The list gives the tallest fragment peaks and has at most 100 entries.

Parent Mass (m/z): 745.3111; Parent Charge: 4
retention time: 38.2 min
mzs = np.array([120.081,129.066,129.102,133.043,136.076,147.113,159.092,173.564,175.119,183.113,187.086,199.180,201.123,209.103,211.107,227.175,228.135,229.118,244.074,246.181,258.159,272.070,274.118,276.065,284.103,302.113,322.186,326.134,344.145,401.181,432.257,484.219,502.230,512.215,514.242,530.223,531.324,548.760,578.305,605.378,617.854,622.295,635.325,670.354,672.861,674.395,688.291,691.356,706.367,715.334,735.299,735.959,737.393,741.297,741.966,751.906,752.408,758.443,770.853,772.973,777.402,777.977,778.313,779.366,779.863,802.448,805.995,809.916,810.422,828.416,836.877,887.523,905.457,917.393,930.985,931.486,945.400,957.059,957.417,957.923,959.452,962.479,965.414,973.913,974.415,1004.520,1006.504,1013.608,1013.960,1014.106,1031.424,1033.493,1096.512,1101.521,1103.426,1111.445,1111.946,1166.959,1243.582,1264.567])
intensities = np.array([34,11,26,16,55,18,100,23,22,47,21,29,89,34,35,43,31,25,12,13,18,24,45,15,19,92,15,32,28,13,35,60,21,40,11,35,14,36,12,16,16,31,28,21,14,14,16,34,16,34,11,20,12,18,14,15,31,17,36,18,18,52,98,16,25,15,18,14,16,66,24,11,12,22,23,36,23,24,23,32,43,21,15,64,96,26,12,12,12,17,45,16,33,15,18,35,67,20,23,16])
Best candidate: EVDWVQC[+57.0215]DGGC[+57.0215]DQWFHMHC[+57.0215]VGLSR
ID confidence: 99%
Modified residues: carbamidomethylation on C7, carbamidomethylation on C11 and carbamidomethylation on C19
Molecular formula: C126H180N38O39S4
Bond coverage: 18 of 23
Order not fixed by the main ion series: E1-V2, V5-Q6, G10-C11, G21-S23
Peaks accounted for: {"imm(F)": 120.081, "imm(C(cam))": 133.043, "imm(W)": 159.092, "y1": 175.119, "a2": 201.123, "b2-H2O": 211.107, "b2": 229.118, "b3-H2O": 326.134, "b3": 344.145, "int VDW": 401.181, "y4": 432.257, "a4": 502.230, "b4-H2O": 512.215, "b4": 530.223, "y5": 531.324, "y9 2+": 548.760, "y10 2+": 622.295, "y6": 691.356, "y11 2+": 715.334, "y18 3+": 741.297, "y12-NH3 2+": 770.853, "y12 2+": 779.366, "y12 2+ iso1": 779.863, "y7": 828.416, "y13 2+": 836.877, "y15 2+": 945.400, "y8": 959.452, "y16 2+": 973.913, "y16 2+ iso1": 974.415, "y17 2+": 1031.424, "y9": 1096.512, "y18 2+": 1111.445, "y18 2+ iso1": 1111.946, "y19-NH3 2+": 1166.959, "y10": 1243.582}

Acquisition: The peptides result from digestion with trypsin. The data come from Orbitrap Fusion.